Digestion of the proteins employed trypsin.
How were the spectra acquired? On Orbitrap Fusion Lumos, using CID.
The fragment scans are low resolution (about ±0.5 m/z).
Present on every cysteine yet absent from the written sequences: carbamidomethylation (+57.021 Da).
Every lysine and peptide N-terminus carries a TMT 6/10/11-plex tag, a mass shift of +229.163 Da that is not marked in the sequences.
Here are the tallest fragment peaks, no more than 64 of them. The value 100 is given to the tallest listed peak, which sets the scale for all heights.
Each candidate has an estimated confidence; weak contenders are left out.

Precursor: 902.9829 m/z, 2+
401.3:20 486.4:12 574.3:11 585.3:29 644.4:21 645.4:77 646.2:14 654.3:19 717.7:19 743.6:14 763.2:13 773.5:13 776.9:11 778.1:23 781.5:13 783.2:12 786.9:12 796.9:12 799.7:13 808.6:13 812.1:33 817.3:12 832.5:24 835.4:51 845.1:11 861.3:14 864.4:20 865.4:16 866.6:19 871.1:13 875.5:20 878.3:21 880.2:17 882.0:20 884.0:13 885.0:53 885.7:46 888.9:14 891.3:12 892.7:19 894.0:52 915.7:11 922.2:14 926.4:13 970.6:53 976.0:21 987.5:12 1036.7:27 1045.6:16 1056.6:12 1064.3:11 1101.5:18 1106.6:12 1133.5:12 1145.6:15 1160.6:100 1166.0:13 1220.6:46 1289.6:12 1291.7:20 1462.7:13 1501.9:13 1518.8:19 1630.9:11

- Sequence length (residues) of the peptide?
  Residue count: 14.

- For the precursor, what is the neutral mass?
  1803.951 Da, from (m/z − 1.00728) × 2.

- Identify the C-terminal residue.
  Arginine, symbol R.

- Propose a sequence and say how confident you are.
  GNLASYPIDELVER
Confidence in the match: 0.99
Close rivals: nothing close

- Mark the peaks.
  401.3 = b2; 486.4 = a3; 585.3 = b4; 644.4 = a5; 645.4 = y5; 646.2 = y5 M+1; 654.3 = b5-H2O; 835.4 = b6; 894.0 = prec-H2O^2; 970.6 = y8; 1045.6 = b8; 1133.5 = y9; 1160.6 = b9; 1220.6 = y10; 1289.6 = b10; 1291.7 = y11; 1501.9 = b12; 1518.8 = y13; 1630.9 = b13